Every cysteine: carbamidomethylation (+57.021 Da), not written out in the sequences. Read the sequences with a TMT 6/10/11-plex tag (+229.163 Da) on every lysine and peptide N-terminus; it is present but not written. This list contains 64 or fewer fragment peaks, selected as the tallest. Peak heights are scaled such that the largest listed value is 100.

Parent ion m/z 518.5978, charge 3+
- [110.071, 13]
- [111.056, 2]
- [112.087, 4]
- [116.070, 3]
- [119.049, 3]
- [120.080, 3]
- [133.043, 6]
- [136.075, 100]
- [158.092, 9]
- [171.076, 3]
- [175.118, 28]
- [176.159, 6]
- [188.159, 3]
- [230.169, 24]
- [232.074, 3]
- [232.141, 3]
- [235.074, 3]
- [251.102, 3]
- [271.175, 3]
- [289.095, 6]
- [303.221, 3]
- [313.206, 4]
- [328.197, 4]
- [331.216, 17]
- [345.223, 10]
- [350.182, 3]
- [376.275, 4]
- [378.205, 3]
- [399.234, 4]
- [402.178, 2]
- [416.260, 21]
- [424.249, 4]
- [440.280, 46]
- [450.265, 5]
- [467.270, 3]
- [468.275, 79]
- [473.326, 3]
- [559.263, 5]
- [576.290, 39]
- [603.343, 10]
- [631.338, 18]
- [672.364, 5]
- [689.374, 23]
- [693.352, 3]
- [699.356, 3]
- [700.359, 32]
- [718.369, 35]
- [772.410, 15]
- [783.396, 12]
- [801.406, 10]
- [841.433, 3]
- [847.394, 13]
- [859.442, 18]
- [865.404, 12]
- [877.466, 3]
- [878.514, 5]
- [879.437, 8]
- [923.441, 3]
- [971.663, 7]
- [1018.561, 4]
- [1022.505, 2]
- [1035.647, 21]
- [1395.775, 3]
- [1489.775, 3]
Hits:
  THYSM(+15.99)LCAGLR - confident, 99%
PTMs: oxidation on M5
Molecular formula: C63[13C]4H109N18[15N]O19S2
Calculated monoisotopic mass: 1552.7693 Da
Error: +1.5 ppm
Intensity explained: 83%
Bonds covered: 9 of 10
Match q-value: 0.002
Observed mass: 1552.772 Da
Marked peaks: y1 (175.118), y3 (345.223), y4 (416.260), y5 (576.290), y6 (689.374), y8 (923.441), b1 (331.216), b2 (468.275), b3 (631.338), b4 (718.369), b5 (865.404), y1-17 (158.092), y2-17 (271.175), y3-17 (328.197), y4-17 (399.234), y5-17 (559.263), y7-64 (772.410), y8-64 (859.442), y9-64 (1022.505), b2-18 (450.265), b4-18 (700.359), b5-64 (801.406), b5-18 (847.394), a1 (303.221), a2 (440.280), a3 (603.343), int. CA (232.074), int. SM(+15.99) (235.074), int. YS (251.102), int. CAG (289.095), int. LCAG (402.178), immonium H (110.071), immonium R-17 (112.087), immonium C(cam) (133.043), immonium Y (136.075), tag ion (230.169)

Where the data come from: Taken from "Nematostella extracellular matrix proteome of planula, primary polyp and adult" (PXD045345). The sample was prepared from Nematostella vectensis. Experimental condition: material: decellularized mesoglea (extracellular matrix). Proteins were cut into peptides with trypsin. Spectrometer: Q Exactive.